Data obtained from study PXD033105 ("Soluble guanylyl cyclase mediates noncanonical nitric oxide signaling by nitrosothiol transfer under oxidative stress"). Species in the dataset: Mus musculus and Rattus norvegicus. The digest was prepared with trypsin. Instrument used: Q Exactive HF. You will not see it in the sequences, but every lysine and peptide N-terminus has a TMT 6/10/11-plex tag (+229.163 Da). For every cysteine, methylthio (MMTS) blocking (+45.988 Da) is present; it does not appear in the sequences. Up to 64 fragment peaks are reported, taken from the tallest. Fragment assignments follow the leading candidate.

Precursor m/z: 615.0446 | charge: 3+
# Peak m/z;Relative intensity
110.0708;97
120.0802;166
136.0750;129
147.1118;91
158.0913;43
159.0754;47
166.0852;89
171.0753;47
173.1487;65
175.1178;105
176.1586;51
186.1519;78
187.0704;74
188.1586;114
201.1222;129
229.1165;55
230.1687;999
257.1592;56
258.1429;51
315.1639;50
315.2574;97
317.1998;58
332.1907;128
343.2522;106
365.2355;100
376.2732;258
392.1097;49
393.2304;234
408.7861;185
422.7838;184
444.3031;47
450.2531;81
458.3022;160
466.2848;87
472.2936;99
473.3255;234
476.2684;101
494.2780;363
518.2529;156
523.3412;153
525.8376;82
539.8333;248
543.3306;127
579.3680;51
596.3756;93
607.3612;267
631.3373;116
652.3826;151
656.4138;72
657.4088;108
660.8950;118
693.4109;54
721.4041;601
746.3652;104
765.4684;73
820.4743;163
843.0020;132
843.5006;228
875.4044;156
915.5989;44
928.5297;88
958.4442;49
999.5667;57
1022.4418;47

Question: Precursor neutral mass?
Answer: Computed: 1842.112 Da. Method: (m/z − 1.00728) × 3.

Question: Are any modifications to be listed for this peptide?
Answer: No, nothing to report.

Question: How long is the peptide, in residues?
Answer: Its length is 10 residues.

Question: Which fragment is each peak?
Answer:
  376.2732 y1 +K
  523.3412 y2 +F
  652.3826 y3 +E
  765.4684 y4 +I
  928.5297 y5 +Y
  999.5667 y6 +A
  317.1998 b1 +S
  422.7838 b4++ +KGI
  915.5989 b5 +A
  458.3022 b5++
  539.8333 b6++ +Y
  596.3756 b7++ +I
  660.8950 b8++ +E
  120.0802 immonium F
  136.0750 immonium Y
  230.1687 whole tag

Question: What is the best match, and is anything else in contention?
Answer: SKGIAYIEFK (near certain)

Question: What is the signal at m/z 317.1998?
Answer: Peak at m/z 317.1998, assigned b1: the first residue (S), charge 1+.